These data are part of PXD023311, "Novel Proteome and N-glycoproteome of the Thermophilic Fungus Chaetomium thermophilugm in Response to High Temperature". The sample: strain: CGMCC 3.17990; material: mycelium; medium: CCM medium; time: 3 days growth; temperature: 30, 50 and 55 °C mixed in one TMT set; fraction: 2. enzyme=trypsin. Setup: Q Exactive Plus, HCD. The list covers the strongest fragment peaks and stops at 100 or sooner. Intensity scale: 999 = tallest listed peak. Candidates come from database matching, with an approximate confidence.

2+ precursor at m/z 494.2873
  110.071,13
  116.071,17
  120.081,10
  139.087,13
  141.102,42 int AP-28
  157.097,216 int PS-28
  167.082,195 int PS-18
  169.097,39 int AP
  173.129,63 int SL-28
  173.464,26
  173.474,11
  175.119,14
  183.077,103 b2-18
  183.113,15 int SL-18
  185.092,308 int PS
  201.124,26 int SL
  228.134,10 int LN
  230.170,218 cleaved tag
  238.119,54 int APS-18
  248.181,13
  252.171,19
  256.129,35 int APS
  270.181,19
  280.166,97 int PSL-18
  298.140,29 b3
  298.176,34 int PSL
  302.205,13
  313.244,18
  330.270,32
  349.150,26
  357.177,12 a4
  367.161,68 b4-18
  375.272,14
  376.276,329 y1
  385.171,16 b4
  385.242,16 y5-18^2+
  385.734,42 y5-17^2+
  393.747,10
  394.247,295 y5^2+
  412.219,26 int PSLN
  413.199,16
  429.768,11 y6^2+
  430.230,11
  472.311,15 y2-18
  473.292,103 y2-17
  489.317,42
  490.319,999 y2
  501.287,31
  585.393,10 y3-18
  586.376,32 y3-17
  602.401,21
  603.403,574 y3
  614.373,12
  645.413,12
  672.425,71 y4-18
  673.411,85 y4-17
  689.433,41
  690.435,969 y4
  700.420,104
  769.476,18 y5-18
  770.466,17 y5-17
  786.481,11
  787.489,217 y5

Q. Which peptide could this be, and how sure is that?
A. [Acetyl]-SAPSLNK[TMT6plex]
Posterior probability: 99%
Next best: -

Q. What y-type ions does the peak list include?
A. y1, y2, y3, y4, y5 and y6.

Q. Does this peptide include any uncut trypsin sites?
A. None present.

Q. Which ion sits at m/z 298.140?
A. That's b3 at m/z 298.140, in other words the first 3 residues (SAP), charge 1+.

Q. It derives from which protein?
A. 40S ribosomal protein S7 (CTHT_0021240, G0S8C4, Chaetomium thermophilum), residues 2 to 8.